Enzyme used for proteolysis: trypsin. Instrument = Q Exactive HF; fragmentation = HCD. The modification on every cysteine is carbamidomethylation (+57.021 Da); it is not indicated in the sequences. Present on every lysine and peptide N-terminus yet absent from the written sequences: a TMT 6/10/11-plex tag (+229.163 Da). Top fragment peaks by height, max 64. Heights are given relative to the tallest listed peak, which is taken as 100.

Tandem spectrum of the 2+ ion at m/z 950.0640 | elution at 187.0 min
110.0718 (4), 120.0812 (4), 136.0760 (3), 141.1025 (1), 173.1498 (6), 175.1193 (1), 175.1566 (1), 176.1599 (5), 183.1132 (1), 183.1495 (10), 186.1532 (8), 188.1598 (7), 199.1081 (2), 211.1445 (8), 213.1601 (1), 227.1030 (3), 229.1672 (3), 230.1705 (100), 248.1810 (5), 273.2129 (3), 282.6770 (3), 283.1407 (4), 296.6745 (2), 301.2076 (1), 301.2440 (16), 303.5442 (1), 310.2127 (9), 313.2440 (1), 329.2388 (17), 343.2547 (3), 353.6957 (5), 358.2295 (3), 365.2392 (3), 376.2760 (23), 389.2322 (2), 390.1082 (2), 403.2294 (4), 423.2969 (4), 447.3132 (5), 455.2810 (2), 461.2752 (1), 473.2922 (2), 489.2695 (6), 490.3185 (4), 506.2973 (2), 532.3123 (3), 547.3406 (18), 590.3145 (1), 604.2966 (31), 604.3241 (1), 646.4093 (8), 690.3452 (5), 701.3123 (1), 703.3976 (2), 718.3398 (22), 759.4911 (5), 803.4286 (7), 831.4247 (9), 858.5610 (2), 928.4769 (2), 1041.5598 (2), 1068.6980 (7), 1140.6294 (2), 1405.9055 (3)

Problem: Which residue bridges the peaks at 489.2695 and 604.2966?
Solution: Measured gap 115.0271 versus residue mass 115.0269: a match to aspartate (D).

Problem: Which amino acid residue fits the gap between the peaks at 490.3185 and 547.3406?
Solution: Between the peaks lies a gap of 57.0221, matching glycine (G), for which the residue mass is 57.0215.

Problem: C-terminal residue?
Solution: K = lysine.

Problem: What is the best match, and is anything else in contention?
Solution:
1. VCDNIPIVLVGNK 99%

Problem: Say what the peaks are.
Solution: internal IP-CO (183.1495), internal IP (211.1445), internal IV (213.1601), whole tag (230.1705), a(1) (301.2440), internal PIV (310.2127), b(1) (329.2388), y(1) (376.2760), internal CDN (390.1082), internal IPIV (423.2969), a(2) (461.2752), y(2)-NH3 (473.2922), b(2) (489.2695), y(2) (490.3185), y(3) (547.3406), b(3) (604.2966), y(4) (646.4093), a(4) (690.3452), b(4)-NH3 (701.3123), b(4) (718.3398), y(5) (759.4911), a(5) (803.4286), b(5) (831.4247), y(6) (858.5610), b(6) (928.4769), b(7) (1041.5598), y(8) (1068.6980), b(8) (1140.6294)

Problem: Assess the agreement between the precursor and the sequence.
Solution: The theoretical value, m/z 950.0605, yields a relative error of +3.7 ppm.